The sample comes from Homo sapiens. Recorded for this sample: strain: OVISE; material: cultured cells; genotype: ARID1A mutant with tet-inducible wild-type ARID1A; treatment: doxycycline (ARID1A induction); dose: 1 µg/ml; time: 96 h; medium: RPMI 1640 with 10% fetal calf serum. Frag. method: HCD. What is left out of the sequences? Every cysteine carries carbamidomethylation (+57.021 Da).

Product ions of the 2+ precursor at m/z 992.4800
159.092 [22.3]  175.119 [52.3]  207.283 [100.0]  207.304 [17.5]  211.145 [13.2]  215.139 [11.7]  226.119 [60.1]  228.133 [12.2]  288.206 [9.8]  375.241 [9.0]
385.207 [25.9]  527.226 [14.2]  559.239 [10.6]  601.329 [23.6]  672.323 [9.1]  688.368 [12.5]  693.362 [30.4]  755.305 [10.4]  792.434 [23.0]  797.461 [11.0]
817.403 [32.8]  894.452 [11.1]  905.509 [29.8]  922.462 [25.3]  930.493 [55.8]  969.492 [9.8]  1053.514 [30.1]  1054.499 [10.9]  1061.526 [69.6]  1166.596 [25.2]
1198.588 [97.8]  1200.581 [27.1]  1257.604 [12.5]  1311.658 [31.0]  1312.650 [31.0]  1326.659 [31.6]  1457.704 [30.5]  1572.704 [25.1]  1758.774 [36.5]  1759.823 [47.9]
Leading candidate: IDNSELLHMLESPESLR isolated at M+1
Assignment confidence: highly likely, 90%
Mods: none
Matched intensity: 43%
Observed mass: 1982.945 Da (M+1 peak)
Ion assignments:
159.092 [22.3] [unassigned]  175.119 [52.3] [y1+]  207.283 [100.0] [unassigned]  207.304 [17.5] [unassigned]  211.145 [13.2] [unassigned]  215.139 [11.7] [unassigned]  226.119 [60.1] [unassigned]  228.133 [12.2] [unassigned]  288.206 [9.8] [y2+]  375.241 [9.0] [y3+]
385.207 [25.9] [unassigned]  527.226 [14.2] [unassigned]  559.239 [10.6] [b5+]  601.329 [23.6] [y5+]  672.323 [9.1] [b6+]  688.368 [12.5] [y6+]  693.362 [30.4] [unassigned]  755.305 [10.4] [unassigned]  792.434 [23.0] [unassigned]  797.461 [11.0] [unassigned]
817.403 [32.8] [y7+]  894.452 [11.1] [unassigned]  905.509 [29.8] [unassigned]  922.462 [25.3] [b8+]  930.493 [55.8] [y8+]  969.492 [9.8] [unassigned]  1053.514 [30.1] [b9+]  1054.499 [10.9] [unassigned]  1061.526 [69.6] [y9+]  1166.596 [25.2] [b10+]
1198.588 [97.8] [y10+]  1200.581 [27.1] [unassigned]  1257.604 [12.5] [unassigned]  1311.658 [31.0] [y11+]  1312.650 [31.0] [unassigned]  1326.659 [31.6] [unassigned]  1457.704 [30.5] [unassigned]  1572.704 [25.1] [unassigned]  1758.774 [36.5] [unassigned]  1759.823 [47.9] [unassigned]